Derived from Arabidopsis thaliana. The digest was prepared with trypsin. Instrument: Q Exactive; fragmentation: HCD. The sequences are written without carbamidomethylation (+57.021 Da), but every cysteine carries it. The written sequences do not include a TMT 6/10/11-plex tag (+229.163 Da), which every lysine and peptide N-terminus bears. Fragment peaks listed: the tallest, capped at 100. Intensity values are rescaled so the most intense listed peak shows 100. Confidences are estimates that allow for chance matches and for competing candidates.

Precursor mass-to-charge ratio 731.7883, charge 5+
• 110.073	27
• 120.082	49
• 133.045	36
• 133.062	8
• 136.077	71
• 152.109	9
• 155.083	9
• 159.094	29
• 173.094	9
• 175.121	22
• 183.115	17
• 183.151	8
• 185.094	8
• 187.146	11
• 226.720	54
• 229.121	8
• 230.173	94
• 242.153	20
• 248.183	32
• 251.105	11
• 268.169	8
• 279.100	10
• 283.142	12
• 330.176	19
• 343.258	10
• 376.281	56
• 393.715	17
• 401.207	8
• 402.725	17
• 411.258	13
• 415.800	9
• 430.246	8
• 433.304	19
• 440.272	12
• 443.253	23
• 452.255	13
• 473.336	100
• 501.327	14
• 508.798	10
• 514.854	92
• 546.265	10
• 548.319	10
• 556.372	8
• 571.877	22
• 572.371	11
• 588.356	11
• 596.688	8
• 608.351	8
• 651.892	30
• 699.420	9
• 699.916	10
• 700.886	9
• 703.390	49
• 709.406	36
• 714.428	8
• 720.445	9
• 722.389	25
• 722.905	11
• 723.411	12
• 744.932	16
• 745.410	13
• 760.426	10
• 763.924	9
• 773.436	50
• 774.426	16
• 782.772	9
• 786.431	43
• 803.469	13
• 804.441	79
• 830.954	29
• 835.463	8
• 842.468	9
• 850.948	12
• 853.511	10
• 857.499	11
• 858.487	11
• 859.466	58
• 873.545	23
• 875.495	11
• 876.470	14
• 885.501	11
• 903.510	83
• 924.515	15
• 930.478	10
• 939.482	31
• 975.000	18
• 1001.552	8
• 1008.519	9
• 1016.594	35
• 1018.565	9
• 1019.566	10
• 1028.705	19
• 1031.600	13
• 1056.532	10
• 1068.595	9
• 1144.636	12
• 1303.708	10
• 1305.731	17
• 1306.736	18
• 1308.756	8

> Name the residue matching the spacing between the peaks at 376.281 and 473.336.
Peak-to-peak difference 97.055; matches proline (P), residue mass 97.053.

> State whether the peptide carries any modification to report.
No, nothing to report.

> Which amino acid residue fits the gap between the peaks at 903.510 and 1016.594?
The step is 113.084; leucine or isoleucine (L/I) has residue mass 113.084 and matches it.

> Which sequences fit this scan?
TGLSDTVLQATLDYACGNGADCNPTKPK
Confidence: 99%

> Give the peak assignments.
133.045  immonium C(cam)
136.077  immonium Y
155.083  int(AT-H2O)
173.094  int(AT)
229.121  int(LD)
230.173  cleaved tag
242.153  int(LQ)
251.105  int(DY-CO)
279.100  int(DY)
376.281  y1
401.207  int(ATLD)
415.800  y3^2
473.336  y2
501.327  b3
514.854  y5^2
556.372  int(PTK)
571.877  y6^2
572.371  y6^2+i
651.892  y7^2
700.886  y8-NH3^2
703.390  b5
709.406  y8^2
744.932  y9^2
773.436  y10^2
786.431  b6-H2O
804.441  b6
885.501  b7-H2O
903.510  b7
930.478  y13-NH3^2
1016.594  b8
1028.705  y5

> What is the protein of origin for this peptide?
PLASMODESMATA CALLOSE-BINDING PROTEIN 1 (PDCB1, Q9FNQ2), residues 26 to 53; it is shared, with other genes numbering 1.